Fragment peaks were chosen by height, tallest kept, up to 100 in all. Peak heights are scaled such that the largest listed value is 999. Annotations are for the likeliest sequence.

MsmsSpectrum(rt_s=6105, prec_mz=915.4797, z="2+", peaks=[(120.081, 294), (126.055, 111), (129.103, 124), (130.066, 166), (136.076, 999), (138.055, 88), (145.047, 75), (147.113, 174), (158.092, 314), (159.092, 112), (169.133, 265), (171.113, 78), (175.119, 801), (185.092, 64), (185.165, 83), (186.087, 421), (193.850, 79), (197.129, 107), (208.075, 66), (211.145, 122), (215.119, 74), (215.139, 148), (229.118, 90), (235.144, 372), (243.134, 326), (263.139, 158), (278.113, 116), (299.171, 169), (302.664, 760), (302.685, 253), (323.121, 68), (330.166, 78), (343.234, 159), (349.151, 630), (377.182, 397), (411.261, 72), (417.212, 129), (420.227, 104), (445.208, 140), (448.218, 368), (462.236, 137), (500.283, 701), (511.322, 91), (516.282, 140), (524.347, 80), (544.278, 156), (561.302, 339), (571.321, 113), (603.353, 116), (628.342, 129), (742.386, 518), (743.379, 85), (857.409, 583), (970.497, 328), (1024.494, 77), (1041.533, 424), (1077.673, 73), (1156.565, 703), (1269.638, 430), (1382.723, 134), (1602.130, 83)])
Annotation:
y_1 +R: 175.119
y_4 +PLD: 500.283
y_5 +A: 571.321
y_6 +G: 628.342
y_7 +N: 742.386
y_8 +D: 857.409
y_9 +I: 970.497
y_10 +A: 1041.533
y_11 +D: 1156.565
y_12 +I: 1269.638
y_13 +L: 1382.723
b_2 +VY: 263.139
b_3 +N: 377.182
b_4 +A: 448.218
b_5 +L: 561.302
y_1-NH3: 158.092
b_5-NH3: 544.278
a_2: 235.144
a_4: 420.227
NA internal: 186.087
PL internal: 211.145
ID internal: 229.118
YN internal: 278.113
NAL internal: 299.171
YNA internal: 349.151
YNAL internal: 462.236
Imm-Y: 136.076
Shortlist:
#1 VYNALIDAIDNGAPLDR - firm
Calculated mass: 1828.9319 Da | Error: +7.1 ppm | Matched intensity: 67% | Precursor neutral mass: 1828.945 Da

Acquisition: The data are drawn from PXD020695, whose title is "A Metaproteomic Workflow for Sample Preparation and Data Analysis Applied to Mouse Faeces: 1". Sample details: organism: mouse gut metagenome; material: faeces. The sample was digested using trypsin. Instrument used: Q Exactive HF. Fragmentation used: HCD.